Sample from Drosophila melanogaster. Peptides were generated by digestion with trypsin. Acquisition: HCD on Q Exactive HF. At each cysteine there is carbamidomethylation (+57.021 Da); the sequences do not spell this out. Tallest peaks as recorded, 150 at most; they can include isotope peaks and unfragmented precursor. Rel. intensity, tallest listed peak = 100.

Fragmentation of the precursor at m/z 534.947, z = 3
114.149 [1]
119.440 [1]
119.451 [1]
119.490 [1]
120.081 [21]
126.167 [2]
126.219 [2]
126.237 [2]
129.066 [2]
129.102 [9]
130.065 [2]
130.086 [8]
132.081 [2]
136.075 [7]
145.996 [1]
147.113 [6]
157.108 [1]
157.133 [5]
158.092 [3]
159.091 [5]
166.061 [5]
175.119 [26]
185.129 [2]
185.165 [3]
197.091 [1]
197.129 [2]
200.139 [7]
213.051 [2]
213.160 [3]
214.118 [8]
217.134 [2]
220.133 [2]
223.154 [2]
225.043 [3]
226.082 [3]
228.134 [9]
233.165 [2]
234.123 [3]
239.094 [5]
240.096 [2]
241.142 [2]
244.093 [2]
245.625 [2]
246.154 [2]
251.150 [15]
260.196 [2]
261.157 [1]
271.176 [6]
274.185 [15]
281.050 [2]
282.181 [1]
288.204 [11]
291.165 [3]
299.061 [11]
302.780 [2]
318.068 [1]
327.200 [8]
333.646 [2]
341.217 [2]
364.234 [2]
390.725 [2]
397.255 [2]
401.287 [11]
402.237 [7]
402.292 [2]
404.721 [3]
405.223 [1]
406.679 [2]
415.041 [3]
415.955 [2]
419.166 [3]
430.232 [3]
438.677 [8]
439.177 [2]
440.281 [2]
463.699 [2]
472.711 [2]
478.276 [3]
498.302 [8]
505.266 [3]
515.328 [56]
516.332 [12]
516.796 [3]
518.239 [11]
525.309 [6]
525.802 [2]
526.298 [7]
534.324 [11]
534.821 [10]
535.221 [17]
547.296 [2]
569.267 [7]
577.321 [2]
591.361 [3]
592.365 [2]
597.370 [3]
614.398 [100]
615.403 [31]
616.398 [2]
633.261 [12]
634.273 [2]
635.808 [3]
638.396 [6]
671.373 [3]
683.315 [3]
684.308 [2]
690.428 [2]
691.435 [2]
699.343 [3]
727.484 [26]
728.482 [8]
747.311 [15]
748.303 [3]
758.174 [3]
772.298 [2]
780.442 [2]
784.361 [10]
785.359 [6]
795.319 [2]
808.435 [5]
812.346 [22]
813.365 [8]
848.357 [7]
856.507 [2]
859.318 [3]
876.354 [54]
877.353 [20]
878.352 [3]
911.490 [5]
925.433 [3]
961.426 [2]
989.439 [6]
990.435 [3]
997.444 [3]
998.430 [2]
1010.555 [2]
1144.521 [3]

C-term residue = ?
R, that is, arginine.

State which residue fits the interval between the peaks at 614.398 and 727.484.
The spacing comes out at 113.086. That corresponds to leucine or isoleucine (L/I), residue mass 113.084.

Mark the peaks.
175.12  y1+
288.20  y2+
401.29  y3+
515.33  y4+
614.40  y5+
727.48  y6+
419.17  b3+
518.24  b4+
633.26  b5+
747.31  b6+
876.35  b7+
438.68  b7++
989.44  b8+
157.11  y1-H2O+
158.09  y1-NH3+
271.18  y2-NH3+
498.30  y4-NH3+
597.37  y5-NH3+
569.27  b5-CH4SO+
683.32  b6-CH4SO+
859.32  b7-NH3+
925.43  b8-CH4SO+
848.36  a7+
185.17  internal IV-CO
200.14  internal NI-CO
213.16  internal IV
214.12  internal VN
226.08  internal NE-H2O
228.13  internal NI
244.09  internal NE
327.20  internal IVN
341.22  internal NIL
402.29  y3+ isotope
439.18  b7++ isotope
516.33  y4+ isotope
615.40  y5+ isotope
728.48  y6+ isotope
877.35  b7+ isotope
878.35  b7+ 2nd isotope
990.44  b8+ isotope

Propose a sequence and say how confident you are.
1) DRM[Oxidation]VDNEIVNILR (99%)

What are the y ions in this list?
y1, y2, y3, y4, y5 and y6.

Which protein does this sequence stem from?
NADH dehydrogenase [ubiquinone] 1 beta subcomplex subunit 10 (ND-PDSW, Q9VQR2), residues 72 to 84 (not unique: other genes encoding it, 1).

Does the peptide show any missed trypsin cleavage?
The chain stayed uncut after R2, which makes 1.

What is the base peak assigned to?
The ion y5+ gives the peak at m/z 614.398; it corresponds to the last 5 residues (VNILR), charge 1+.